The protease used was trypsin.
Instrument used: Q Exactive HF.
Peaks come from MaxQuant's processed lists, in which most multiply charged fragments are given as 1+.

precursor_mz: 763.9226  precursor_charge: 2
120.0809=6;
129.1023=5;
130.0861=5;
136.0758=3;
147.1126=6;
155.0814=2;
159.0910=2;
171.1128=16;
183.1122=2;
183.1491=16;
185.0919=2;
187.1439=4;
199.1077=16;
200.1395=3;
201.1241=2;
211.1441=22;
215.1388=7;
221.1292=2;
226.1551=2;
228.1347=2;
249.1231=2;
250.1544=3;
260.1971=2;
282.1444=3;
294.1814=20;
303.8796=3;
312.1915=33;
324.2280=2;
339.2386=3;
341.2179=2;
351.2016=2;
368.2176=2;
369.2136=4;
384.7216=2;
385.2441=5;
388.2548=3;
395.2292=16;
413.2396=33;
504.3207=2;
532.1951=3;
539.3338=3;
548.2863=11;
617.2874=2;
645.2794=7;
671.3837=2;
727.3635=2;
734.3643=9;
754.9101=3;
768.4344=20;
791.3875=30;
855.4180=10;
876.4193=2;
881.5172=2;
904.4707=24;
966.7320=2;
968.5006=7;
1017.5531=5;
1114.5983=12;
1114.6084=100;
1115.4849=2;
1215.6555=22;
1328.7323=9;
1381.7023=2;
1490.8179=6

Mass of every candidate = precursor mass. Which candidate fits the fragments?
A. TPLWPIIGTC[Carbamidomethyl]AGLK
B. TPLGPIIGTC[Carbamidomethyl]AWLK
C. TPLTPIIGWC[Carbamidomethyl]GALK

Choice C (TPLTPIIGWC[Carbamidomethyl]GALK). How many b and y ions does each candidate match? 8 for A, 7 for B and 14 for C.

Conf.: very high
Ions assigned:
147.1126,y1
260.1971,y2
388.2548,y4
548.2863,y5
734.3643,y6
791.3875,y7
904.4707,y8
1017.5531,y9
1114.6084,y10
1215.6555,y11
1328.7323,y12
199.1077,b2
312.1915,b3
413.2396,b4
129.1023,y1-H2O
130.0861,y1-NH3
294.1814,b3-H2O
395.2292,b4-H2O
171.1128,a2
385.2441,a4
183.1491,int(PL-CO)
187.1439,int(LT-CO)
211.1441,int(PL)
215.1388,int(LT)
324.2280,int(PII)
727.3635,int(PIIGWC[Carbamidomethyl])
159.0910,Imm-W